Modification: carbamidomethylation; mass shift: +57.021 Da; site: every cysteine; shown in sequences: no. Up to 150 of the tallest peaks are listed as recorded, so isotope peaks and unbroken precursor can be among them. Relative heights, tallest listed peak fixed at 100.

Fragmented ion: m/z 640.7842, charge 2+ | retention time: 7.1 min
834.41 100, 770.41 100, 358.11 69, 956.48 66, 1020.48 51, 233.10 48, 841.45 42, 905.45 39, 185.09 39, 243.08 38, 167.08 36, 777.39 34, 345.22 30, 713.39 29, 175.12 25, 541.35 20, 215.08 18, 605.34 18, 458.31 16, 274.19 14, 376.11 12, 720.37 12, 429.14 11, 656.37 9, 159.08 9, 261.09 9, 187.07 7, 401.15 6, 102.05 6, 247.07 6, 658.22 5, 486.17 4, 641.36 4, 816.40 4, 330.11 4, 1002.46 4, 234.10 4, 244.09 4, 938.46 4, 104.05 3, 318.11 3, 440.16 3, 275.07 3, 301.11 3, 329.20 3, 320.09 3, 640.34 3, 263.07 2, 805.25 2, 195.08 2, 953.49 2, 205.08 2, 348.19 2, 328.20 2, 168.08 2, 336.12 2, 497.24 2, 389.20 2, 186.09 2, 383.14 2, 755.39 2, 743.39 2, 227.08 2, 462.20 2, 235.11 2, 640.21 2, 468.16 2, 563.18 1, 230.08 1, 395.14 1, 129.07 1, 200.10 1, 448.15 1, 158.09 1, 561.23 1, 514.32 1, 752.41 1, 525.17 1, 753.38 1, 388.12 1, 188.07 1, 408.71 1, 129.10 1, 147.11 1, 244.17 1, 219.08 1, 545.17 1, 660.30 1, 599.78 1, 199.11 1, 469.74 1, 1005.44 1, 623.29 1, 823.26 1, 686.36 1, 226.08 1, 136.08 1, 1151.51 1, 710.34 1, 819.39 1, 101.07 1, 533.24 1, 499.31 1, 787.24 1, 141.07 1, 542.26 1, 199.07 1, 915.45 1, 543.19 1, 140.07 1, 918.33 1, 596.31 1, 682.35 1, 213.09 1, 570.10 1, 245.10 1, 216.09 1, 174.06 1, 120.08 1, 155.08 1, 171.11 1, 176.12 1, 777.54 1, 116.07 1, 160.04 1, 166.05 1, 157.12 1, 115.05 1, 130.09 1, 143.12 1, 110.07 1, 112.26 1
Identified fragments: y1 +R (175.12) | y2 +V (274.19) | y3 +A (345.22) | y4 +I (458.31) | y5 +M[Oxidation] (605.34) | y6 +D (720.37) | y7 +G (777.39) | y7++ (389.20) | y8 +G (834.41) | y9 +A (905.45) | y10 +D (1020.48) | y11 +M (1151.51) | b2 +EM (261.09) | b3 +D (376.11) | b8 (823.26) | y1-NH3 (158.09) | y3-NH3 (328.20) | y5-CH4SO (541.35) | y6-CH4SO (656.37) | y7-CH4SO (713.39) | y8-CH4SO (770.41) | y8-H2O (816.40) | y8-H2O++ (408.71) | y9-CH4SO (841.45) | y10-CH4SO (956.48) | y10-H2O (1002.46) | b2-H2O (243.08) | b3-H2O (358.11) | b4-H2O (429.14) | b5-H2O (486.17) | b6-H2O (543.19) | b7-H2O (658.22) | b8-H2O (805.25) | b9-H2O (918.33) | a1 (102.05) | a2 (233.10) | internal-AG-CO (101.07) | internal-GG (115.05) | internal-AG (129.07) | internal-AV-CO (143.12) | internal-DA-CO (159.08) | internal-AV (171.11) | internal-DA (187.07) | internal-MD-CO (219.08) | internal-GGD (230.08) | internal-DAG (244.09) | internal-MD (247.07) | internal-DM[Oxidation] (263.07) | internal-DAGG (301.11) | internal-MDA (318.11) | internal-GDM[Oxidation] (320.09) | imm M (104.05) | y1 isotope (176.12) | internal-DA isotope (188.07) | a2 isotope (234.10) | internal-DAG isotope (245.10)
Suggested sequence: EMDAGGDM[Oxidation]IAVR - 99%
Theoretical neutral mass: 1279.5537 Da | Error: +0.1 ppm | Share of listed intensity explained: 82% | Measured neutral mass: 1279.554 Da | Residues the ladder does not order: none

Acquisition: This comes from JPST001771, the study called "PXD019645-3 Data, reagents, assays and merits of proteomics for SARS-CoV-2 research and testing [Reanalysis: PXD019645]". The sample: material: cells. The proteins had been digested by trypsin. The mass spectrometer was Orbitrap Fusion Lumos.